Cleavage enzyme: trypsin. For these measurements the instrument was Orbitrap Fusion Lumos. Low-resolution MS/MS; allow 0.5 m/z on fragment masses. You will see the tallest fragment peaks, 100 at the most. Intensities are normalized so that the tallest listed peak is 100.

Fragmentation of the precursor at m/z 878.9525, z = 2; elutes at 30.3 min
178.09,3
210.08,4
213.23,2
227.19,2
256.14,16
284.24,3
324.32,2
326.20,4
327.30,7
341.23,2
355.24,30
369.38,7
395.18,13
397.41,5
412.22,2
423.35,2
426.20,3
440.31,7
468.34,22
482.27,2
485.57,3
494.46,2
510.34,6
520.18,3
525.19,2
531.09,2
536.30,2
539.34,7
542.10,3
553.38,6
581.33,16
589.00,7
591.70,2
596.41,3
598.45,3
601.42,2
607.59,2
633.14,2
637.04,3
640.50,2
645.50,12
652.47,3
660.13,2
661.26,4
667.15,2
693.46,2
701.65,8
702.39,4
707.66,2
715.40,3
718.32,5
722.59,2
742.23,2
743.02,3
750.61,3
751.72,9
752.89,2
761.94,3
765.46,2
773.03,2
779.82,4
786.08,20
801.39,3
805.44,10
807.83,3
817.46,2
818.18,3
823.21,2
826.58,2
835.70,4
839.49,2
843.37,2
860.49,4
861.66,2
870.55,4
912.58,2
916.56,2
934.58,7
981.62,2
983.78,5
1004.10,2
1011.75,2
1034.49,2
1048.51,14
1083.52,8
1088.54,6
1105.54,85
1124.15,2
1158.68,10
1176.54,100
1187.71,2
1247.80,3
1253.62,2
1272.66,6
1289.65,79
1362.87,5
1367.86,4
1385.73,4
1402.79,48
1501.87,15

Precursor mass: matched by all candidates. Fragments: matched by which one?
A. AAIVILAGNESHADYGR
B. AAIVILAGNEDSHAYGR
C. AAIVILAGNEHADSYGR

It's A: AAIVILAGNESHADYGR. Totals of matched b and y ions: 27 for A, 24 for B and 25 for C.

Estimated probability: 0.99
Interpreted peaks:
b(3): 256.14
a(4): 327.30
b(4): 355.24
y(3): 395.18
a(5): 440.31
b(5): 468.34
y(4): 510.34
y(5) or b(6): 581.33
y(12)²⁺: 645.50
b(7): 652.47
y(6): 718.32
y(14)²⁺: 751.72
y(7): 805.44
y(8)-H2O: 916.56
y(9): 1048.51
y(10)-NH3: 1088.54
y(10): 1105.54
b(12)-H2O: 1158.68
y(11): 1176.54
b(13): 1247.80
y(12)-NH3: 1272.66
y(12): 1289.65
b(14): 1362.87
y(13)-NH3: 1385.73
y(13): 1402.79
y(14): 1501.87